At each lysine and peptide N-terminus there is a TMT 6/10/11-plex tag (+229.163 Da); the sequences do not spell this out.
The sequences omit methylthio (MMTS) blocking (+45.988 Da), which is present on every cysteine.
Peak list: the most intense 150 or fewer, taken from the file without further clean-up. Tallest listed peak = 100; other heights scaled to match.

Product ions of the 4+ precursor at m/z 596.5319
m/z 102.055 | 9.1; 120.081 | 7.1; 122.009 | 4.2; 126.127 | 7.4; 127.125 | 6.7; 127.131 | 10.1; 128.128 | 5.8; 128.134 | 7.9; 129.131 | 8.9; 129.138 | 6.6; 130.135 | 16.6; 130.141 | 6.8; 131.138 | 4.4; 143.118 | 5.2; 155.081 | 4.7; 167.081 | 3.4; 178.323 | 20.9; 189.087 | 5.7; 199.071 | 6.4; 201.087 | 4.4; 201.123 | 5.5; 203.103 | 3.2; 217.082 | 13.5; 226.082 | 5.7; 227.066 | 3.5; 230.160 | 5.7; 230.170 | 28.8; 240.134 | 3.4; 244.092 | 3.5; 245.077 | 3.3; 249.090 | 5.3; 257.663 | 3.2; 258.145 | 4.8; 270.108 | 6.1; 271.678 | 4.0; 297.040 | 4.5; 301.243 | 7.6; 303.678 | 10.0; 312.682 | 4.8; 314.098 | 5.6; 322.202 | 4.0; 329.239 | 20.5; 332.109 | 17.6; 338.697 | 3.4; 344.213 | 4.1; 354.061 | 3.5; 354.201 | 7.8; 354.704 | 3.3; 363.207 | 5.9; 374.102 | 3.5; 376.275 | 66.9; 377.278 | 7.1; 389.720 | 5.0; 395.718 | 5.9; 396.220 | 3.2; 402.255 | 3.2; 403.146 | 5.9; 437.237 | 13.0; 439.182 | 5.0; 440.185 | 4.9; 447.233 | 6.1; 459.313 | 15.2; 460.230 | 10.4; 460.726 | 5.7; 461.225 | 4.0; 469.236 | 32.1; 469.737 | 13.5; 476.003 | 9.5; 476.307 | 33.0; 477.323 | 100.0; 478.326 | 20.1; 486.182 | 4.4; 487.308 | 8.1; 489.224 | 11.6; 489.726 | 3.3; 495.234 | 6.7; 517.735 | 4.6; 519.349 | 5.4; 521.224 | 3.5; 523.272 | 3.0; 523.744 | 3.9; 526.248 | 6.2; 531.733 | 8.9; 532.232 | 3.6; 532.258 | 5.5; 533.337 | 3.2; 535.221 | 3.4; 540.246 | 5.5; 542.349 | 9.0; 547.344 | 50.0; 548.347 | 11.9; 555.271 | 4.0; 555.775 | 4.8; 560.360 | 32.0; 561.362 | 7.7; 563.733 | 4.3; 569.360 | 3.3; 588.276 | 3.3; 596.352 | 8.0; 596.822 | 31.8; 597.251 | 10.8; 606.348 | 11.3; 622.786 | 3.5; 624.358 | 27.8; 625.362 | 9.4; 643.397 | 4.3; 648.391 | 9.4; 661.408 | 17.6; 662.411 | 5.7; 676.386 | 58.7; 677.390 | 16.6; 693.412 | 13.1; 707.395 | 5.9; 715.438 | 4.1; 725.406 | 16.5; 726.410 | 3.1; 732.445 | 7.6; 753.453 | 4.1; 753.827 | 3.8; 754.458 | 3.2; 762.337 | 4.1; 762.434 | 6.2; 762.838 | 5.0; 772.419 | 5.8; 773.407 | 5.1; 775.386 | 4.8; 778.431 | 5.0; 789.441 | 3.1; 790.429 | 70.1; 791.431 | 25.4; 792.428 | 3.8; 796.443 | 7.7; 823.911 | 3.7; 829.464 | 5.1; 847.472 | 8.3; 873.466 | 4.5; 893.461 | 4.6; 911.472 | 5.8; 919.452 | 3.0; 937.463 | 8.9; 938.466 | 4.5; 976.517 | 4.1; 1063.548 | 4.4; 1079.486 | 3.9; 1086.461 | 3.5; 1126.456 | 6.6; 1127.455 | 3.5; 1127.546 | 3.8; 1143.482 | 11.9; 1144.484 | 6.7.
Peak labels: 102.055 is imm. E; 120.081 is imm. F; 126.127 is tag reporter; 127.125 is tag reporter; 127.131 is tag reporter; 128.128 is tag reporter; 128.134 is tag reporter; 129.131 is tag reporter; 129.138 is tag reporter; 130.135 is tag reporter; 130.141 is tag reporter; 131.138 is tag reporter; 189.087 is internal SE-CO; 199.071 is internal SE-H2O; 201.087 is internal AE; 201.123 is internal LS; 217.082 is internal SE; 226.082 is internal EN-H2O; 227.066 is internal ED-H2O; 230.160 is y2-H2O++; 230.170 is whole tag; 240.134 is internal GLS-H2O; 244.092 is internal EN; 245.077 is internal ED; 249.090 is internal TM[Oxidation]; 258.145 is internal GLS; 297.040 is internal M[Oxidation]C; 301.243 is a1; 303.678 is y3-H2O++; 312.682 is y3++; 314.098 is internal SED-H2O; 329.239 is b1; 332.109 is internal SED; 354.061 is internal M[Oxidation]CG; 354.201 is y4-H2O++; 354.704 is y4-H2O++ iso1; 363.207 is y4++; 376.275 is y1; 377.278 is y1 iso1; 389.720 is y5-H2O++; 403.146 is internal SEDA; 447.233 is y6-H2O++; 459.313 is y2-H2O; 476.307 is b2; 477.323 is y2; 478.326 is y2 iso1; 519.349 is a3; 547.344 is b3; 548.347 is b3 iso1; 555.271 is y8-H2O++; 555.775 is y8-H2O++ iso1; 560.360 is y3-CH4SO; 561.362 is y3-CH4SO iso1; 606.348 is y3-H2O; 624.358 is y3; 625.362 is y3 iso1; 648.391 is a4; 661.408 is y4-CH4SO; 662.411 is y4-CH4SO iso1; 676.386 is b4; 677.390 is b4 iso1; 707.395 is y4-H2O; 725.406 is y4; 726.410 is y4 iso1; 732.445 is y5-CH4SO; 762.434 is a5; 772.419 is b5-H2O; 773.407 is b5-NH3; 778.431 is y5-H2O; 790.429 is b5; 791.431 is b5 iso1; 792.428 is b5 iso2; 796.443 is y5; 847.472 is y6-CH4SO; 873.466 is b6-CH4SO; 893.461 is y6-H2O; 911.472 is y6; 919.452 is b6-H2O; 937.463 is b6; 938.466 is b6 iso1; 976.517 is y7-CH4SO; 1063.548 is y8-CH4SO; 1079.486 is b8-CH4SO; 1086.461 is b7; 1126.456 is b8-NH3; 1127.455 is b8-NH3 iso1; 1127.546 is y8; 1143.482 is b8; 1144.484 is b8 iso1
Interpretation: VFAENM[Oxidation]CGLSEDATM[Oxidation]TK (prob. 99%)
Precursor mass error: +0.2 ppm
Share of listed intensity explained: 73%
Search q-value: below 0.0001
From protein: Myosin-binding protein C, slow-type (Mybpc1, A0A571BEN1)
Organism: Mus musculus
Observed mass: 2382.098 Da

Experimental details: The biological material was derived from Mus musculus. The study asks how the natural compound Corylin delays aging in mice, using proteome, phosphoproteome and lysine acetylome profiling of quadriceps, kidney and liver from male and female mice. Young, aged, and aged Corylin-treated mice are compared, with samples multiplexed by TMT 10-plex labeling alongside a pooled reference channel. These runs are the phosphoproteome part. Recorded for this sample: strain: C57BL/6J; material: quadriceps muscle; extract: TiO2 phosphopeptide enrichment (acetyl-lysine flow-through); sex: female; mixed groups: young, aged, aged + Corylin, pooled reference. Protein cleavage by trypsin. The instrument in this experiment was Orbitrap Fusion Lumos.